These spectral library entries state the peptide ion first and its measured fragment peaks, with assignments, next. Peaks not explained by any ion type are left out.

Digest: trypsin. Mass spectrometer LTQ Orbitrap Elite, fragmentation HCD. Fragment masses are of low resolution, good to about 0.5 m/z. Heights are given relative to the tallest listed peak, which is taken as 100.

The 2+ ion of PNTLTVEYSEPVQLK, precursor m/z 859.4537
[147.1, 22%] y1
[212.1, 65%] b2
[242.2, 20%] y2-H2O
[260.3, 19%] y2
[295.1, 50%] b3-H2O
[313.2, 100%] b3
[371.2, 26%] y3-NH3
[408.3, 25%] b4-H2O
[426.2, 21%] b4
[509.4, 36%] b5-H2O
[584.4, 93%] y5
[713.4, 25%] y6
[800.4, 42%] y7
[801.4, 27%] y7 M+1
[850.3, 34%] precursor-H2O^2
[963.5, 29%] y8
[1092.6, 77%] y9
[1093.7, 43%] y9 M+1
[1191.7, 36%] y10
[1192.7, 21%] y10 M+1
[1292.8, 62%] y11
[1293.7, 32%] y11 M+1
[1405.8, 28%] y12
Confidence in the match: secure